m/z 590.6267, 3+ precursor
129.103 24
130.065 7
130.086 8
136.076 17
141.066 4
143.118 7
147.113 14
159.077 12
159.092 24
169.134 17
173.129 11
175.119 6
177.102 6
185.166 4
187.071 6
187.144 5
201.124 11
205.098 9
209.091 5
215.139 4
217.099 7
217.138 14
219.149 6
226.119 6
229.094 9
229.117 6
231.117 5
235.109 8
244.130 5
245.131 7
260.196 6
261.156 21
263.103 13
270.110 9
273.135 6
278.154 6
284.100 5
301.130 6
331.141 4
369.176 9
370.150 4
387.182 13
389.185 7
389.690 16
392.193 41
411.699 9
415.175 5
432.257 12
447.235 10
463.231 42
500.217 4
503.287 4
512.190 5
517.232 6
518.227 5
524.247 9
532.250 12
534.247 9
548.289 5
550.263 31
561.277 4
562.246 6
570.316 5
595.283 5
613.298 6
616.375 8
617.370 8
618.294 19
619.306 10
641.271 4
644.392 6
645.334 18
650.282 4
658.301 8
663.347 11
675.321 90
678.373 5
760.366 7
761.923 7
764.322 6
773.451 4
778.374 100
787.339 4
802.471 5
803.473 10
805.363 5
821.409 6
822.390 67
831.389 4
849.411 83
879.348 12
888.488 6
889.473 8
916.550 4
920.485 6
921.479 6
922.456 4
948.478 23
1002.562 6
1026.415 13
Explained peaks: [(778.374, "b7"), (675.321, "y6"), (849.411, "b8"), (822.390, "y7"), (463.231, "b4"), (392.193, "b3"), (550.263, "b5"), (159.092, "imm(W)"), (129.103, "y1-18"), (948.478, "b9"), (261.156, "y2"), (618.294, "y5"), (645.334, "b6-18"), (389.690, "b7^2"), (147.113, "y1"), (159.077, "AS internal"), (532.250, "b5-18"), (201.124, "SL internal"), (173.129, "SL-28 internal"), (663.347, "b6"), (447.235, "y3"), (229.094, "GGN internal"), (411.699, "y7^2"), (205.098, "FG internal"), (130.086, "y1-17"), (658.301, "y6-17"), (760.366, "b7-18"), (187.071, "DA internal"), (301.130, "NW internal"), (920.485, "a9"), (273.135, "NW-28 internal"), (229.117, "LD internal"), (177.102, "FG-28 internal"), (415.175, "NWN internal"), (244.130, "y2-17"), (805.363, "y7-17"), (561.277, "y4"), (141.066, "AS-18 internal")]
What it could be: {"(+26)-DLHASLDAVFGGNWNK": "moderate"}
Neutral mass: 1768.858 Da

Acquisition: Peptides were generated by digestion with trypsin. The method of fragmentation was HCD.